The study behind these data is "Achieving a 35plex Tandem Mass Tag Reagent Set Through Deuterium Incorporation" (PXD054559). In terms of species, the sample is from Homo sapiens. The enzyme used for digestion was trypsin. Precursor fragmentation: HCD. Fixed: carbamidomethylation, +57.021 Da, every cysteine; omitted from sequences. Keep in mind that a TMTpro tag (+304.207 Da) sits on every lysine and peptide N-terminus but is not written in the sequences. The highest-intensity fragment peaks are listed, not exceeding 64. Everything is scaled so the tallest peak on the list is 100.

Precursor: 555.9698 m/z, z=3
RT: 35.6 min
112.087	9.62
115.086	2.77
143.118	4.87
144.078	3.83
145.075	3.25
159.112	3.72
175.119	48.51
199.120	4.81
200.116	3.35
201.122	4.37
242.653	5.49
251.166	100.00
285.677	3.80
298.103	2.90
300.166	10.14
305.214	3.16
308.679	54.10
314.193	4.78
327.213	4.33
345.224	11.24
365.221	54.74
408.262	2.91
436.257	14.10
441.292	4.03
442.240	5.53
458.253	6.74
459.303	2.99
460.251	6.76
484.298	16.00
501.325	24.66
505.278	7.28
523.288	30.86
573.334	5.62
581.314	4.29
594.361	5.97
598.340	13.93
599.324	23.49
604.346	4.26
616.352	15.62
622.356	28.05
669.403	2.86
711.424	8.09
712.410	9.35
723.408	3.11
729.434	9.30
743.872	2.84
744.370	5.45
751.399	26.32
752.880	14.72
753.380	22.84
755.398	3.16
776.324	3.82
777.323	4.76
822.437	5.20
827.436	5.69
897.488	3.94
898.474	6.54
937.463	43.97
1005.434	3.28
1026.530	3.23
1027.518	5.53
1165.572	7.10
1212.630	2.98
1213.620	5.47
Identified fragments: 175.119: y1 +R, 501.325: y4 +GLR, 251.166: y4^2, 616.352: y5 +N[Deamidated], 308.679: y5^2, 729.434: y6 +I, 365.221: y6^2, 458.253: y8^2 +AD, 436.257: b1 +M, 523.288: b2 +S, 622.356: b3 +V, 751.399: b4 +E, 822.437: b5 +A, 937.463: b6 +D, 1165.572: b8 +IN[Deamidated], 314.193: y2-NH3, 484.298: y4-NH3, 242.653: y4-NH3^2, 599.324: y5-NH3, 300.166: y5-NH3^2, 712.410: y6-NH3, 827.436: y7-NH3, 897.488: y8-H2O, 898.474: y8-NH3, 1026.530: y9-H2O, 1027.518: y9-NH3, 1212.630: y11-H2O, 1213.620: y11-NH3, 505.278: b2-H2O, 604.346: b3-H2O, 408.262: a1, 594.361: a3, 327.213: GLR internal, 442.240: N[Deamidated]GLR internal, 112.087: Imm-R-NH3, 305.214: tag ion
Best candidate: MSVEADIN[Deamidated]GLRR (0.99)
PTMs: deamidation on N8
Formula: C63[13C]7H121N19[15N]2O23S
Explained intensity: 79%
Neutral mass: 1664.888 Da
Residues whose order the peaks leave open: G9-R11